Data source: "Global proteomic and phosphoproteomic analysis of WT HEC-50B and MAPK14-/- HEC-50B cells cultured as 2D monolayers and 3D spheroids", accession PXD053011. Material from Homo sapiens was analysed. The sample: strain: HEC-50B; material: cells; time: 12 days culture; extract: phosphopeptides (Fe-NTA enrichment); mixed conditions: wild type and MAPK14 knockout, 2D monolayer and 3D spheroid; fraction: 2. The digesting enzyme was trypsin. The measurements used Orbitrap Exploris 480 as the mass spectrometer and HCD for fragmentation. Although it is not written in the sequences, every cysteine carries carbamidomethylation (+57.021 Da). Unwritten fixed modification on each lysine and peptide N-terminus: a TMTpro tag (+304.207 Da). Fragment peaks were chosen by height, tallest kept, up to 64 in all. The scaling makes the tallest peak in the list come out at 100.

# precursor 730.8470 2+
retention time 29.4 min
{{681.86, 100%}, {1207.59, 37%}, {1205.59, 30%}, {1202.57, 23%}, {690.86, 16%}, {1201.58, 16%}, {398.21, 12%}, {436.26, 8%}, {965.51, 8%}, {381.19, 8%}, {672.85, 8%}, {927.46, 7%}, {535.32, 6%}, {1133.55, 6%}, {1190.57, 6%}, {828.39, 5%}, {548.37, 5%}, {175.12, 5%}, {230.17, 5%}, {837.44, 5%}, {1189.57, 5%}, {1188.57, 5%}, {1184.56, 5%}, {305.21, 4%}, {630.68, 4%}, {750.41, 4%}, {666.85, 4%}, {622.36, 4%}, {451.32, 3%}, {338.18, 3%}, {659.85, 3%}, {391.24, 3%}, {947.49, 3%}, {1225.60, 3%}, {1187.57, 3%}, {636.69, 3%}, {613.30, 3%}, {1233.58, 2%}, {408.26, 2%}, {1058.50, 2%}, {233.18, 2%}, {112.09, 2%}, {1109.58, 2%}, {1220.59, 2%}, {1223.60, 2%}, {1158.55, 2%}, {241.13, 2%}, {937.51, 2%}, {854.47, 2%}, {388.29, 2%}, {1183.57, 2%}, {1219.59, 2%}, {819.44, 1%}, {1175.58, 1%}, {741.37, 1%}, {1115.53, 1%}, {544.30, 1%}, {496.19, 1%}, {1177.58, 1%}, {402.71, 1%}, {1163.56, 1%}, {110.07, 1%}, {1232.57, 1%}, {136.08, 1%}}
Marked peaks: y1 +R = 175.12, y4 +PGS(ph) = 496.19, b1 +M = 436.26, b2 +V = 535.32, b3 +S = 622.36, b4 +Q = 750.41, b5 +S = 837.44, b6 +Q = 965.51, y4-H3PO4 = 398.21, y6-H3PO4 = 613.30, y7-H3PO4 = 741.37, y8-H3PO4 = 828.39, y9-H3PO4 = 927.46, b5-H2O = 819.44, b6-H2O = 947.49, a1 = 408.26, a6 = 937.51, parent-H3PO4++ = 681.86, imm(R-NH3) = 112.09, tag ion = 305.21
Proposed peptides:
1) MVSQSQPGS(ph)R (prob. 99%)
Molecular formula: C50[13C]7H99N16[15N]2O22PS
Calculated monoisotopic mass: 1459.6815 Da
Explained intensity: 44%
Backbone bonds with an ion: 7 of 9
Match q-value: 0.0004
Protein match: CLIP-associating protein 2 (CLASP2, O75122)
Protein positions: 451-460
Order not fixed by the main ion series: P7-S9